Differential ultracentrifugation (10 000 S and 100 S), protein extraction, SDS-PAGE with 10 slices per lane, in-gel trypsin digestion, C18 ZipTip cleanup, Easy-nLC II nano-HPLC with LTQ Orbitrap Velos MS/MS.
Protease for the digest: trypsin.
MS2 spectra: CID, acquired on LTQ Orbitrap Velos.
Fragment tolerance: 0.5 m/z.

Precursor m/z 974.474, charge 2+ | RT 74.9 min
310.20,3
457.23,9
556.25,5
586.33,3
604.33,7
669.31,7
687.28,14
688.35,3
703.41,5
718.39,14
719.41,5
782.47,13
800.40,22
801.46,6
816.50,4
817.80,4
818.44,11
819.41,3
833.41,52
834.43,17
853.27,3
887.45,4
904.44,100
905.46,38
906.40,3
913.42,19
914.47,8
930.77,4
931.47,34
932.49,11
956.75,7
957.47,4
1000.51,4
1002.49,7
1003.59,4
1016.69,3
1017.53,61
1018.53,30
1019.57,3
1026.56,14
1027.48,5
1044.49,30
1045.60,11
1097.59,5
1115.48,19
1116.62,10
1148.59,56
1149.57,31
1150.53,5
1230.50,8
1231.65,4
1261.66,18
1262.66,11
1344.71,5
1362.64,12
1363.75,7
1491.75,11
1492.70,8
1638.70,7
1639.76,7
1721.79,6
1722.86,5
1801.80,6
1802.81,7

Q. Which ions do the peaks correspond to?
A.
- 310.20: y_2 +YK
- 604.33: y_4 +FF
- 718.39: y_5 +N
- 833.41: y_6 +D
- 904.44: y_7 +A
- 1017.53: y_8 +I
- 1148.59: y_9 +M
- 1261.66: y_10 +L
- 1362.64: y_11 +T
- 1721.79: y_14 +DDE
- 687.28: b_6
- 800.40: b_7 +L
- 931.47: b_8 +M
- 1044.49: b_9 +I
- 1115.48: b_10 +A
- 1230.50: b_11 +D
- 1638.70: b_14 +NFF
- 1801.80: b_15 +Y
- 816.50: y_6-NH3
- 887.45: y_7-NH3
- 1000.51: y_8-NH3
- 669.31: b_6-H2O
- 782.47: b_7-H2O
- 913.42: b_8-H2O
- 1026.56: b_9-H2O
- 1097.59: b_10-H2O
- 457.23: y_3 or b_4
- 1491.75: y_12 or b_13
- 688.35: b_6 iso1
- 719.41: y_5 iso1
- 801.46: b_7 iso1
- 834.43: y_6 iso1
- 905.46: y_7 iso1
- 932.49: b_8 iso1
- 1018.53: y_8 iso1
- 1027.48: b_9-H2O iso1
- 1045.60: b_9 iso1
- 1116.62: b_10 iso1
- 1149.57: y_9 iso1
- 1231.65: b_11 iso1
- 1262.66: y_10 iso1
- 1363.75: y_11 iso1
- 1639.76: b_14 iso1
- 1722.86: y_14 iso1
- 1802.81: b_15 iso1

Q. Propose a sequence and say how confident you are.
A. IIDDETLMIADNFFYK
Confidence: confident

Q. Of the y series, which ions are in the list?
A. y2, y4, y5, y6, y7, y8, y9, y10, y11 and y14.

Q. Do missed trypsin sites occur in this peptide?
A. No, none.

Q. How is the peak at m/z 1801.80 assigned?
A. m/z 1801.80 is b_15: the first 15 residues (IIDDETLMIADNFFY), charge 1+.

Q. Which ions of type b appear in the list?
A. b6, b7, b8, b9, b10, b11, b14 and b15.